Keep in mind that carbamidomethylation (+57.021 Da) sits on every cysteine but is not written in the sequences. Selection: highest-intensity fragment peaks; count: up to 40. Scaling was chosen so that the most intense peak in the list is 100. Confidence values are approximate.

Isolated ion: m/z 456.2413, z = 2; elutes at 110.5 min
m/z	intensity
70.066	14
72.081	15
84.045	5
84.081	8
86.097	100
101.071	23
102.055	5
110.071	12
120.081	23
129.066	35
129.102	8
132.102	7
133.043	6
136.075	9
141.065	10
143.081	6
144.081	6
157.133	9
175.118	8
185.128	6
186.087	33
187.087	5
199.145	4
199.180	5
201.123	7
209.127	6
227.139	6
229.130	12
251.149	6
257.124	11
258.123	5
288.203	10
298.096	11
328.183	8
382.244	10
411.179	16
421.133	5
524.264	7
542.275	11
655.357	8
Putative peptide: AGGALCHIL (firm, 99%)
PTMs: only the fixed ones
Molecular formula: C39H66N12O11S
Theoretical neutral mass: 910.4695 Da
Error: -1.6 ppm
Share of listed intensity explained: 66%
Backbone bonds with an ion: 6 of 8
Organism: Homo sapiens
Measured neutral mass: 910.468 Da
Marked peaks:
86.097: L/I immonium
101.071: a2
110.071: H immonium
129.066: b2
132.102: y1
133.043: C(cam) immonium
157.133: int. AL-CO
185.128: int. AL
186.087: b3
229.130: a4
251.149: int. HI
257.124: b4
298.096: int. CH
328.183: y5²⁺
382.244: y3
411.179: int. LCH
524.264: y4-H2O
542.275: y4
655.357: y5

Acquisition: Sample organism: Homo sapiens. Fragmentation | HCD.